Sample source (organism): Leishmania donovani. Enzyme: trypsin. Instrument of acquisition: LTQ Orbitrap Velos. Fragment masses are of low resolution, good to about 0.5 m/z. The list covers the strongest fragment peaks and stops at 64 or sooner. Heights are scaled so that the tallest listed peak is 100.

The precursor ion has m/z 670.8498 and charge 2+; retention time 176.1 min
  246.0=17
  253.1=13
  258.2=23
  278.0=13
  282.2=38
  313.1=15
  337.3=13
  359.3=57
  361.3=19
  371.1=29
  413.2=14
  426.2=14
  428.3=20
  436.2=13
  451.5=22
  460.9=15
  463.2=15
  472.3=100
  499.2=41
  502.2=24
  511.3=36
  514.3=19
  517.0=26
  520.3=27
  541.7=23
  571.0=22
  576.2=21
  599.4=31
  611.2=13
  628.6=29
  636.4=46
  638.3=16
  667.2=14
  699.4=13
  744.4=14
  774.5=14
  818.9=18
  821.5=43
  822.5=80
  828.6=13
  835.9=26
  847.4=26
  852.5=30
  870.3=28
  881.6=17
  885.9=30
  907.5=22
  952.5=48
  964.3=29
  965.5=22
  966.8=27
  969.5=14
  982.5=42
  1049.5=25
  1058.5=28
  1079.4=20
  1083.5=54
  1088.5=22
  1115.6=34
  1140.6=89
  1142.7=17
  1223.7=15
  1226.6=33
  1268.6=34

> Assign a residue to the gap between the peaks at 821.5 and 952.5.
The gap is 131.0, which matches methionine (M), residue mass 131.0.

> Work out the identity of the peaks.
y3: 359.3
y4: 472.3
y6: 821.5
y7: 952.5
y8: 1083.5
y9: 1140.6
y9++: 571.0
b3: 258.2
b5: 520.3
b8: 982.5
b4-H2O: 371.1
b5-H2O: 502.2
a4: 361.3

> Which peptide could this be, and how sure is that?
- SIGMMYWLLAR 0.99